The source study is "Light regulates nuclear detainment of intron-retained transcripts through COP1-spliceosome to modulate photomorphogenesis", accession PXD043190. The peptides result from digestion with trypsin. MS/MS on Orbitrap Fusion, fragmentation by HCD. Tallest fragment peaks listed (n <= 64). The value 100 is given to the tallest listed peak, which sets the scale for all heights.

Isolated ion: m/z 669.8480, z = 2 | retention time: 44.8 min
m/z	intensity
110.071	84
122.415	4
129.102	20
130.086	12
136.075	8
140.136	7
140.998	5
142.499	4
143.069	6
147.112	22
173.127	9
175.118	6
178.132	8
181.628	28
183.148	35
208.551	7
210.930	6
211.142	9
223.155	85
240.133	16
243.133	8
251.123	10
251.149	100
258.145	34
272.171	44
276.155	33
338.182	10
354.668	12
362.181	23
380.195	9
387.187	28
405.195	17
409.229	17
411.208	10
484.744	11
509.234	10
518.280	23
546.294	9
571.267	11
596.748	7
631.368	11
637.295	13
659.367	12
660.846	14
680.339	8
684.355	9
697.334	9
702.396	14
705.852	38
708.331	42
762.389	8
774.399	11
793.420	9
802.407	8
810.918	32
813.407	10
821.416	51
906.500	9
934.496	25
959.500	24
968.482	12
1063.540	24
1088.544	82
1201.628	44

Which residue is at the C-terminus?
That is lysine (K).

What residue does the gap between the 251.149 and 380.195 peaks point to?
For a gap of 129.046, the match is glutamate (E), with residue mass 129.043.

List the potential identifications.
#1 HLEEQALLEEK: almost certain, 99%

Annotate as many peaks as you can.
251.149 -> b(2), 223.155 -> a(2), 110.071 -> imm(H), 1088.544 -> y(9), 821.416 -> b(7), 1201.628 -> y(10), 708.331 -> b(6), 258.145 -> y(2)-H2O, 276.155 -> y(2), 387.187 -> y(3)-H2O, 934.496 -> b(8), 959.500 -> y(8), 1063.540 -> b(9), 518.280 -> y(4), 362.181 -> b(3)-H2O, 147.112 -> y(1), 129.102 -> y(1)-H2O, 405.195 -> y(3), 660.846 -> parent-H2O²⁺, 702.396 -> y(6), 637.295 -> b(5), 130.086 -> y(1)-NH3, 354.668 -> b(6)²⁺, 631.368 -> y(5), 411.208 -> b(7)²⁺, 509.234 -> b(4), 793.420 -> a(7), 906.500 -> a(8), 380.195 -> b(3), 243.133 -> internal LE, 680.339 -> a(6)

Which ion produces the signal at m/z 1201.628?
The peak at m/z 1201.628 comes from y(10), that is, the last 10 residues (LEEQALLEEK), charge 1+.

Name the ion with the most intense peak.
The peak at m/z 251.149 is b(2): the first 2 residues (HL), charge 1+.

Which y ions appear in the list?
y1, y2, y3, y4, y5, y6, y8, y9 and y10.

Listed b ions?
b2, b3, b4, b5, b6, b7, b8 and b9.